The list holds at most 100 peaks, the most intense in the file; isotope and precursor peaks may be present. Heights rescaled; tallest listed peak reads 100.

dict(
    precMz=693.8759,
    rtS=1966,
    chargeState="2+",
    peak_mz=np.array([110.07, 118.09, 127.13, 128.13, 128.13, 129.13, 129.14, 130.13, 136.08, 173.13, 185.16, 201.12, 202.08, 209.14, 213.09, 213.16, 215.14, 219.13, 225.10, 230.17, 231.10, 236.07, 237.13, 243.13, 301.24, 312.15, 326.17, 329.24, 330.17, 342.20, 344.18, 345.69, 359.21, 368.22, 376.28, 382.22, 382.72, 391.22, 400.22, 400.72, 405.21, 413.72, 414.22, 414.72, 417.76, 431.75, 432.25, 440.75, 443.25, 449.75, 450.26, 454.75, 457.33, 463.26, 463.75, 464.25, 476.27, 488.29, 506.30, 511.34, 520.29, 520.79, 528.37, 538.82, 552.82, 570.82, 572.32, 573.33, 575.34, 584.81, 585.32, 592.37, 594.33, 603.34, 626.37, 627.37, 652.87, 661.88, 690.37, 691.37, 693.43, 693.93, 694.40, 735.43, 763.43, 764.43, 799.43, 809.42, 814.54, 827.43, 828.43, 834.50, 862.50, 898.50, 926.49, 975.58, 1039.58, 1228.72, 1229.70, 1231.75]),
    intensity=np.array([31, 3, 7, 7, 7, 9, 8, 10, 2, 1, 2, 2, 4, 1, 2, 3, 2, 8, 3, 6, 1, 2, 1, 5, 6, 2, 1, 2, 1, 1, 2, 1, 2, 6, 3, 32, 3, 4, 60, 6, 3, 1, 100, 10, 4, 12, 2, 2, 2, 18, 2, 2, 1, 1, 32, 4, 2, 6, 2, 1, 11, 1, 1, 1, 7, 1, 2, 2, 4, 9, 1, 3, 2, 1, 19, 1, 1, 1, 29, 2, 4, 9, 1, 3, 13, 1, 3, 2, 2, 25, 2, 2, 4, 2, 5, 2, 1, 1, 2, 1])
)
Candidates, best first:
1. (tmt)-VM(ox)VDHVLETV [confident]
PTMs: a TMT 6/10/11-plex tag on the N-terminus and oxidation on M2; Elemental formula: C58[13C]4H104N13[15N]O19S; Calculated mass: 1385.7427 Da; Error: -4.0 ppm; Source protein: Branched-chain-amino-acid aminotransferase (EU348_21215, A0A411DT64); Position in protein: 347-356; Residues whose order the peaks leave open: none
Peak identities:
  110.07 imm. H
  118.09 y1
  127.13 reporter ion
  128.13 reporter ion
  128.13 reporter ion
  129.13 reporter ion
  129.14 reporter ion
  130.13 reporter ion
  185.16 int(VL-CO)
  201.12 y2-H2O
  209.14 int(HV-CO)
  213.09 int(ET-H2O)
  213.16 int(VL)
  215.14 int(LE-CO)
  219.13 y2
  230.17 intact tag
  231.10 int(ET)
  237.13 int(HV)
  243.13 int(LE)
  301.24 a1
  326.17 int(LET-H2O)
  329.24 b1
  330.17 y3-H2O
  342.20 int(VLE)
  344.18 int(LET)
  405.21 b5-H2O^2
  414.22 b5^2
  414.72 b5^2 iso1
  443.25 y4-H2O
  454.75 b6-H2O^2
  463.75 b6^2
  464.25 b6^2 iso1
  476.27 b2
  511.34 b3-CH4SO
  520.29 b7^2
  520.79 b7^2 iso1
  575.34 b3
  584.81 b8^2
  585.32 b8^2 iso1
  626.37 b4-CH4SO
  627.37 b4-CH4SO iso1
  661.88 precursor-CH4SO^2
  690.37 b4
  691.37 b4 iso1
  763.43 b5-CH4SO
  764.43 b5-CH4SO iso1
  799.43 a5
  809.42 b5-H2O
  827.43 b5
  828.43 b5 iso1
  862.50 b6-CH4SO
  898.50 a6
  926.49 b6
  975.58 b7-CH4SO
  1039.58 b7

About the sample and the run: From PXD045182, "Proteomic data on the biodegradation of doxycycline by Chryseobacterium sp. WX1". The biological material was derived from Chryseobacterium sp. P567. Sample conditions: strain: WX1; material: cells; time: 24 h; medium: doxycycline degradation medium. Proteolytic enzyme: trypsin. Fragmentation by HCD; spectra measured on Orbitrap Exploris 480.